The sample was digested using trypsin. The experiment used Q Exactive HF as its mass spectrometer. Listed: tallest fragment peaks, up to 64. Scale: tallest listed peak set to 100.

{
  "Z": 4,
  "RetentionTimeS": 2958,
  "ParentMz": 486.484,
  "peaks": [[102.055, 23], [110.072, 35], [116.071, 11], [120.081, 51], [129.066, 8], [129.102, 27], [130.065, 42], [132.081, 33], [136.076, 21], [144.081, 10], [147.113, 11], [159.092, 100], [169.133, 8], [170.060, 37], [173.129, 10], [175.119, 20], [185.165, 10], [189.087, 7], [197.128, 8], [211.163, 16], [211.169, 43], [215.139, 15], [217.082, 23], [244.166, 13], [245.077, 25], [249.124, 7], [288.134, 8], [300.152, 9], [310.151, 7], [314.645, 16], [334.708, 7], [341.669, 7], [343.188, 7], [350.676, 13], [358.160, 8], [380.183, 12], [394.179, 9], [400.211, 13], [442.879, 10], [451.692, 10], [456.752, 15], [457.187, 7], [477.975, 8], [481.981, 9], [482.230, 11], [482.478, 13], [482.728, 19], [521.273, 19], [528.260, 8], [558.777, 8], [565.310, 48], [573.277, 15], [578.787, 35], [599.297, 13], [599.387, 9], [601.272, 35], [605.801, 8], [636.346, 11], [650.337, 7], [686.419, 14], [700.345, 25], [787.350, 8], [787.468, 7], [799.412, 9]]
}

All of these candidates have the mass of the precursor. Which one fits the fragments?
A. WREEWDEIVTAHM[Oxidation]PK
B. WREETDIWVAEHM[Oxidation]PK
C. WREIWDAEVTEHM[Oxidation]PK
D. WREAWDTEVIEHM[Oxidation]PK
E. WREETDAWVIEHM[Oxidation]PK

Answer: A, WREEWDEIVTAHM[Oxidation]PK. Tally of matched b and y ions: 17 for A, 5 for B, 4 for C, 4 for D and 5 for E.

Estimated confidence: firm
Explained peaks:
immonium W	159.092
immonium H	110.072
b4	601.272
y10^2	578.787
y1-H2O	129.102
y6	700.345
immonium E	102.055
y9^2	521.273
prec-NH3^4+2i	482.728
y8^2	456.752
a4	573.277
y2	244.166
y7^2	400.211
prec-NH3^4+i	482.478
y5	599.297
y6^2	350.676
prec-NH3^4	482.230
y6-CH4SO	636.346
y1	147.113
b6^2	451.692
y7	799.412
prec-H2O^4	481.981
y5^2	300.152
b5^2	394.179
y4	528.260
DEI internal	358.160
b5	787.350
y6-H2O^2	341.669
b2	343.188
TAH internal	310.151
TAHM[Oxidation] internal	457.187